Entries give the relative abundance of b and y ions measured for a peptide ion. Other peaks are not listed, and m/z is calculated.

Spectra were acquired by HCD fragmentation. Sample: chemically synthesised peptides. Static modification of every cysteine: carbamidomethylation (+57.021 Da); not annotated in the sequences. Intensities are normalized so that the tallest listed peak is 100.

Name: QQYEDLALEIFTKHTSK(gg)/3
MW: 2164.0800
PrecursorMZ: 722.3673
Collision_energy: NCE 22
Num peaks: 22
257.124 13 b2
261.156 7 y1
348.188 6 y2
449.235 4 y3
481.756 3 y7²⁺
538.298 6 y8²⁺
586.294 4 y4
602.820 8 y9²⁺
659.362 17 y10²⁺
694.880 34 y11²⁺
714.389 13 y5
751.422 27 y12²⁺
808.936 61 y13²⁺
815.437 6 y6
873.457 70 y14²⁺
909.457 3 b15²⁺
954.989 100 y15²⁺
962.505 10 y7
1019.018 4 y16²⁺
1075.589 4 y8
1090.505 4 b9
1204.632 3 y9

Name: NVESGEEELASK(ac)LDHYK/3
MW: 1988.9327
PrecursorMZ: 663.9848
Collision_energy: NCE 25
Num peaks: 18
147.113 4 y1
214.119 15 b2
343.161 3 b3
562.262 1 y4
623.327 1 y10²⁺
658.304 5 b12²⁺
675.346 1 y5
687.849 3 y11²⁺
752.370 2 y12²⁺
780.881 12 y13²⁺
824.397 35 y14²⁺
845.452 3 y6
888.918 100 y15²⁺
932.484 4 y7
938.452 4 y16²⁺
1003.521 5 y8
1116.605 1 y9
1245.647 1 y10

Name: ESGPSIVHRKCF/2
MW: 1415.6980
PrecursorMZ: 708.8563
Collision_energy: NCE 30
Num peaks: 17
326.117 27 y2
454.212 19 y3
480.266 9 y7²⁺
546.301 17 b10²⁺
572.308 61 y9²⁺
600.819 92 y10²⁺
610.313 30 y4
626.317 46 b11²⁺
644.335 65 y11²⁺
747.372 82 y5
807.400 8 b8
846.440 100 y6
959.524 24 y7
963.501 9 b9
1046.556 24 y8
1091.596 11 b10
1200.631 12 y10

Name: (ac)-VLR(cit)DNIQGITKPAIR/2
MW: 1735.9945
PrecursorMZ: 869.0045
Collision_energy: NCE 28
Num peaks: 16
175.119 19 y1
255.170 20 b2
456.293 100 y4
584.388 18 y5
605.867 26 y11²⁺
663.380 22 y12²⁺
685.436 38 y6
741.923 5 y13²⁺
754.409 26 b6
798.465 17 y14²⁺
855.541 54 y8
939.489 6 b8
983.600 76 y9
1096.684 14 y10
1210.727 16 y11
1325.754 51 y12

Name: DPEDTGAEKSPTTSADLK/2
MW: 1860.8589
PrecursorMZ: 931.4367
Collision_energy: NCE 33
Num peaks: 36
147.113 16 y1
213.087 11 b2
260.197 41 y2
342.130 23 b3
375.224 12 y3
446.261 7 y4
457.157 20 b4
533.293 11 y5
558.204 12 b5
615.226 7 b6
634.341 8 y6
652.838 4 y13²⁺
686.263 13 b7
703.362 23 y14²⁺
708.810 1 b14²⁺
735.388 2 y7
744.328 8 b15²⁺
760.876 16 y15²⁺
801.842 8 b16²⁺
815.305 14 b8
825.397 6 y16²⁺
832.441 36 y8
858.384 1 b17²⁺
873.923 100 y17²⁺
919.473 36 y9
943.400 4 b9
1030.432 12 b10
1047.568 20 y10
1176.611 14 y11
1228.533 2 b12
1247.648 7 y12
1304.669 15 y13
1405.717 7 y14
1487.650 5 b15
1520.744 4 y15
1602.677 5 b16